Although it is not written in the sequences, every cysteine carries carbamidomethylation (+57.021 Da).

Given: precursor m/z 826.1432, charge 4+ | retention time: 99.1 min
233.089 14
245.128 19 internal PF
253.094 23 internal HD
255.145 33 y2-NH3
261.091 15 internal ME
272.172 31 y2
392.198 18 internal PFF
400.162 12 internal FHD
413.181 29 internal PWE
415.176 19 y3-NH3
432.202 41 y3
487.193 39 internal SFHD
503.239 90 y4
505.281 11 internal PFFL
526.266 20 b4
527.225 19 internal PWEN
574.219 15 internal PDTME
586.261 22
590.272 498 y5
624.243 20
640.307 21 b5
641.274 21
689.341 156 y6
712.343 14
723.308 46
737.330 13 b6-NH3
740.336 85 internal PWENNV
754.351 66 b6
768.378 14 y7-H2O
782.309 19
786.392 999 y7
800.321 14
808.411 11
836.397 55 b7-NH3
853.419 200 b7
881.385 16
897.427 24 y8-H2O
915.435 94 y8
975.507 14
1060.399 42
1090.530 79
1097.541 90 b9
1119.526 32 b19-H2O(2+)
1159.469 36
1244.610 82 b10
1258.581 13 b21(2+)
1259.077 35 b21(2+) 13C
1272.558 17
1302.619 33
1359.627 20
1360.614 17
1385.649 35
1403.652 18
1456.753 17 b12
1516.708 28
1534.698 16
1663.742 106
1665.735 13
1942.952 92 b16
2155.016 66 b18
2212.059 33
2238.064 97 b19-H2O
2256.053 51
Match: IPWENNVPFFLVSFHDPDTMEPVSACPR
Est. probability: 0.99
Modifications: only the fixed ones; Chemical formula: C151H217N37O43S2; Precursor mass error: +2.0 ppm; Explained intensity: 81%; Measured neutral mass: 3300.544 Da

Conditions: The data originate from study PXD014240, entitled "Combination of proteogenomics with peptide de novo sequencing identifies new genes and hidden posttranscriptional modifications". Organism: Sordaria macrospora. Experimental condition: strain: R19027 (wild type); genotype: wild type; genome: PRJNA391581; material: mycelium; time: 7 days; medium: BMM liquid medium; method: trypsin digestion, pH 8. Protease used: trypsin.